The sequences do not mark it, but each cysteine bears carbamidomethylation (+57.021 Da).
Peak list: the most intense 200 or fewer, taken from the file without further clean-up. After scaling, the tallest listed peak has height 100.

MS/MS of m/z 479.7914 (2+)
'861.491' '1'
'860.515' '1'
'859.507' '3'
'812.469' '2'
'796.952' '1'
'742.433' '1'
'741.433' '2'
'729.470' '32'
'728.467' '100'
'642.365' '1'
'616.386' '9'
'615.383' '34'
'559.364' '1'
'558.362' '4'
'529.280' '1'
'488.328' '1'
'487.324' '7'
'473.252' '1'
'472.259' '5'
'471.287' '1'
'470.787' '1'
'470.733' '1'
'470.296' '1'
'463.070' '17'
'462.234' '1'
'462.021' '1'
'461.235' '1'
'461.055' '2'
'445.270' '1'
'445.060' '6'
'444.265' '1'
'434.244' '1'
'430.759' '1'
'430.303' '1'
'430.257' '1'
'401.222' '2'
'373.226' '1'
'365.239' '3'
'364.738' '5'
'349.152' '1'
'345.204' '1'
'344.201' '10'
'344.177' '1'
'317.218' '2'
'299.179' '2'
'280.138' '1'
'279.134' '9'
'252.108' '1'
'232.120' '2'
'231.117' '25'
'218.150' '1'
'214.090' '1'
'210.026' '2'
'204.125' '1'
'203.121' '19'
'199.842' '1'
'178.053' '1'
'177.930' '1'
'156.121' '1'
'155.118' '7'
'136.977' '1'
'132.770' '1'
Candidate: VMLGAGLVAK
Probability: 0.99
Elemental formula: C43H79N11O11S | Theoretical neutral mass: 957.5681 Da | Precursor mass error: +0.1 ppm | Intensity explained: 83% | Cleavages seen: 9 of 9 | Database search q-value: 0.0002 | From protein: Aconitate hydratase A (acnA, P63433)
Assigned peaks:
203.121 a2
204.125 a2 iso1
218.150 y2
231.117 b2
232.120 b2 iso1
317.218 y3
344.201 b3
345.204 b3 iso1
364.738 y8++
365.239 y8++ iso1
373.226 a4
401.222 b4
430.257 y9++
430.303 y4
430.759 y9++ iso1
444.265 a5
445.270 a5 iso1
470.296 y5-NH3
470.787 parent-H2O++
471.287 parent-H2O++ iso1
472.259 b5
487.324 y5
488.328 y5 iso1
529.280 b6
558.362 y6
559.364 y6 iso1
615.383 y7
616.386 y7 iso1
642.365 b7
728.467 y8
729.470 y8 iso1
741.433 b8
742.433 b8 iso1
812.469 b9
859.507 y9
860.515 y9 iso1

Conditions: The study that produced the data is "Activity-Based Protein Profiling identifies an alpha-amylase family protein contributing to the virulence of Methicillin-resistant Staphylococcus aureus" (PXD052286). The analysed material came from Staphylococcus aureus. The sample: strain: USA300 JE2; material: cells; medium: tryptic soy agar with 100 mM MgCl2; time: 24 h growth; extract: streptavidin enrichment of probe-labelled proteins. Digestion was done with trypsin. Mass spectrometer: LTQ Orbitrap. Fragmentation method: CID.